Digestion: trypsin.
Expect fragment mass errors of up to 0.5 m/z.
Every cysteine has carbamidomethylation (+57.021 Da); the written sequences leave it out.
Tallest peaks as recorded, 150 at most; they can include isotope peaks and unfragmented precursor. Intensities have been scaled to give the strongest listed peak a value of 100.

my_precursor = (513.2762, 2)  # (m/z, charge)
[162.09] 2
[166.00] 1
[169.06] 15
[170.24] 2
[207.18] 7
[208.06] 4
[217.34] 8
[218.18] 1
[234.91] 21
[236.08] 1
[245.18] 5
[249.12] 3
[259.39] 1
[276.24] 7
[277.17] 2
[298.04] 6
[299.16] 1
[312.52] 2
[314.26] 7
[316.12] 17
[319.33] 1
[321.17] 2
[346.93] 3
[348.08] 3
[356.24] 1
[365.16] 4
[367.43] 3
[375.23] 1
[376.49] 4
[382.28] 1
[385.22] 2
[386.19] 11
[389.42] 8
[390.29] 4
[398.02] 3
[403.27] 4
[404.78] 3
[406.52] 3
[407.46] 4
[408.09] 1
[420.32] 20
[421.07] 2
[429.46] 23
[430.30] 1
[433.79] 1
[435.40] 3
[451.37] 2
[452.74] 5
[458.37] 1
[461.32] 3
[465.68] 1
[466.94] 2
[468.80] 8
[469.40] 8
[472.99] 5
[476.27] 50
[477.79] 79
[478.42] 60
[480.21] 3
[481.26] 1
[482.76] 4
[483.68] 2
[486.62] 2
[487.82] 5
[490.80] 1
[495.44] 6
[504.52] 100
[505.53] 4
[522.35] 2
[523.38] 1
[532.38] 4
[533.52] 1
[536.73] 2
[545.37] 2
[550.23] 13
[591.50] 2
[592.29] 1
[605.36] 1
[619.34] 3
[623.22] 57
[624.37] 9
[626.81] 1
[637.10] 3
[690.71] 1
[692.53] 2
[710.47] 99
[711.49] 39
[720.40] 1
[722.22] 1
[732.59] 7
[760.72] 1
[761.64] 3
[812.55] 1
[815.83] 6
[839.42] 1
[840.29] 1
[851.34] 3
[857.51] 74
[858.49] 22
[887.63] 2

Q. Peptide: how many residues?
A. 9 residues in total.

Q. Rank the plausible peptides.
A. APFSFSITR - very high

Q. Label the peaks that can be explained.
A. y2 276.24, y3 389.42, y4 476.27, y5 623.22, y6 710.47, y7 857.51, y7++ 429.46, y8++ 477.79, b2 169.06, b3 316.12, b4 403.27, b5 550.23, b8 851.34, y7-H2O++ 420.32, b3-H2O 298.04, b5-H2O 532.38, b6-H2O 619.34, precursor-H2O++ 504.52, b5-H2O isotope 533.52, y5 isotope 624.37, y6 isotope 711.49, y7 isotope 858.49

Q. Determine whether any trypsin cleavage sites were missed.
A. No.

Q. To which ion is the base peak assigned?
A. The peak at m/z 504.52 is assigned to precursor-H2O++, which represents the whole peptide after loss of water.

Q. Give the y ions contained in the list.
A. y2, y3, y4, y5, y6, y7 and y8.

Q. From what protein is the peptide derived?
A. Probable alpha/beta-glucosidase agdC (M408DRAFT_328656, A0A0C2XLJ6), residues 113 to 121.